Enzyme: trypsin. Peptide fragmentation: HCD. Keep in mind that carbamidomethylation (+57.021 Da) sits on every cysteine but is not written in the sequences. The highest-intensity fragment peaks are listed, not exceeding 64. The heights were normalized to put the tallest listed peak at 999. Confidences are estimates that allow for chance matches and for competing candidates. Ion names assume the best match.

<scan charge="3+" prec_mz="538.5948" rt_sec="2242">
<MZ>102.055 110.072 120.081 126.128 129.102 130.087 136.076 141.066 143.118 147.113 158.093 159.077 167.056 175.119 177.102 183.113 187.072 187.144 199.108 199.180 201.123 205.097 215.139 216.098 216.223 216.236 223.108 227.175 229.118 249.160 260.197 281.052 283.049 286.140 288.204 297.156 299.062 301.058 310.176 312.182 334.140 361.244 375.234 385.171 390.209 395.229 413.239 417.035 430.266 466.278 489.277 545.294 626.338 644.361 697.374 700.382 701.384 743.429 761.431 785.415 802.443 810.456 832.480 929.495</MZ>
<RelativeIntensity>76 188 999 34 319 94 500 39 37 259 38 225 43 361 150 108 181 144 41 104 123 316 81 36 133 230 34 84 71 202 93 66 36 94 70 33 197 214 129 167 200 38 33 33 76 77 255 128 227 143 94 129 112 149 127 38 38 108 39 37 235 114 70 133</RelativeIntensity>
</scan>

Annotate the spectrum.
- Imm-E, 102.055
- Imm-H, 110.072
- y(1)-NH3, 158.093
- a(2), 159.077
- y(1), 175.119
- b(2), 187.072
- y(3), 390.209
- y(4), 489.277
- y(5), 626.338
- y(6), 697.374
- y(7), 810.456

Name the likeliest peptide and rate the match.
DANEQM[Oxidation]VLAHVTNR
Match confidence: very strong, 99%

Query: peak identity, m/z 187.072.
That peak, m/z 187.072, is b(2): the first 2 residues (DA), charge 1+.

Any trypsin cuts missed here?
Missed sites: 0.

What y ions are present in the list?
y1, y3, y4, y5, y6 and y7.

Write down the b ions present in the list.
b2.